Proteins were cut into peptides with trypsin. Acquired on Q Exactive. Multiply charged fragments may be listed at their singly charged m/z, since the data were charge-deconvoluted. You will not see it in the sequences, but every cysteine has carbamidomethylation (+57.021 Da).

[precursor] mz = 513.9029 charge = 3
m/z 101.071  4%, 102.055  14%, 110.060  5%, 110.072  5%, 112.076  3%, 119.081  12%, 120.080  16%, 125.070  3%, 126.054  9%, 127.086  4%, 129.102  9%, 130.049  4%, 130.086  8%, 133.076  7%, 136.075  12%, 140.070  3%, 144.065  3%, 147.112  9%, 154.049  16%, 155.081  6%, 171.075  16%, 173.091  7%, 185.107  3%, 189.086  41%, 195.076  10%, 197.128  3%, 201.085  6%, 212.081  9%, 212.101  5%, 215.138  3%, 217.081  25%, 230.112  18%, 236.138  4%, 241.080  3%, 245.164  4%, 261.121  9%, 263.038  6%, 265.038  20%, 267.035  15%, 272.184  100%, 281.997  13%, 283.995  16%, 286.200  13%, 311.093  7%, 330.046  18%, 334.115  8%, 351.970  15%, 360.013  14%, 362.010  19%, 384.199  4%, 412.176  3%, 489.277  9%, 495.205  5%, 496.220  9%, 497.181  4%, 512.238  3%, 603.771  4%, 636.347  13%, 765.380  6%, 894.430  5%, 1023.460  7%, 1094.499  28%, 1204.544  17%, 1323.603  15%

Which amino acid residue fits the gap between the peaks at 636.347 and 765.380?
They sit 129.033 apart, and that matches glutamate (E) (residue mass 129.043).

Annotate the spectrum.
- Q immonium, 101.07
- E immonium, 102.06
- F immonium, 120.08
- y1-H2O, 129.10
- y1-NH3, 130.09
- y1, 147.11
- a2, 189.09
- b2, 217.08
- y4-H2O++, 236.14
- y4, 489.28
- y8++, 512.24
- y5, 636.35
- y6, 765.38
- y7, 894.43
- y8, 1023.46
- y9, 1094.50
- y10-H2O, 1204.54
- y11, 1323.60

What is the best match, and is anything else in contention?
* SETQAEEEFGREK 0.99

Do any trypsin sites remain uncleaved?
1 missed: after R11.

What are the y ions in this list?
y1, y4, y5, y6, y7, y8, y9 and y11.

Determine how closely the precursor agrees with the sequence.
Error +1.3 ppm vs. calculated m/z 513.9022.

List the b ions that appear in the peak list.
b2.